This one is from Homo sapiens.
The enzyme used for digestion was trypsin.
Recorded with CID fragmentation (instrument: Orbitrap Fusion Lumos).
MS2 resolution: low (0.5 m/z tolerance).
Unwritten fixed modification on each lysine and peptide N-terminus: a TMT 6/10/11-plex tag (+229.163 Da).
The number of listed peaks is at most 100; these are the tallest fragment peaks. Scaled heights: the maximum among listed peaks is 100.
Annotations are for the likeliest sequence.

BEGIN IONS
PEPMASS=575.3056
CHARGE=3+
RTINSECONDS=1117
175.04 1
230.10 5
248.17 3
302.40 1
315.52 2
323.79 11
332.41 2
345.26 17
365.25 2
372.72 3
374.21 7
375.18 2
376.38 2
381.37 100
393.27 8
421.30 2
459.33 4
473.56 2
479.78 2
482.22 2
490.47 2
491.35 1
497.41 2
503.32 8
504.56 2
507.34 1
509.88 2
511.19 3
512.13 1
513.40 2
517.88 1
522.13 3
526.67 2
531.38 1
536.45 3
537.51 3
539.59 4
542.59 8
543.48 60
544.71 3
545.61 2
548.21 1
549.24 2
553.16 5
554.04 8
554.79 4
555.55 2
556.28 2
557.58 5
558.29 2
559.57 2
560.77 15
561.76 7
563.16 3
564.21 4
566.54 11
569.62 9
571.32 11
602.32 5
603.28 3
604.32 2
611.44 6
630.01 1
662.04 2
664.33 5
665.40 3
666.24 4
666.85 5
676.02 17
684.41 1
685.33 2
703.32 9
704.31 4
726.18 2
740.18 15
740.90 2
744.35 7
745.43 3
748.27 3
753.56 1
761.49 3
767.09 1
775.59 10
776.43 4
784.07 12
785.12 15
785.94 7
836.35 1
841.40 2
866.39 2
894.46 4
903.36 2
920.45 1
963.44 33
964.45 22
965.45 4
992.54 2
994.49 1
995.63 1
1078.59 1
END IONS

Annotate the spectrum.
323.79 b(3)++
374.21 y(3)
375.18 y(3) M+1
381.37 b(4)++
393.27 b(1)
503.32 y(4)
511.19 b(6)++
569.62 p-H2O+++
602.32 y(5)
611.44 b(8)++
676.02 b(9)++
685.33 y(6)-H2O
703.32 y(6)
704.31 y(6) M+1
740.18 b(10)++
744.35 b(4)-NH3
745.43 b(4)-NH3 M+1
761.49 b(4)
775.59 b(11)++
963.44 y(8)
964.45 y(8) M+1

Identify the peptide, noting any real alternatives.
#1 YPRDPYTVEQAR, confident, 99%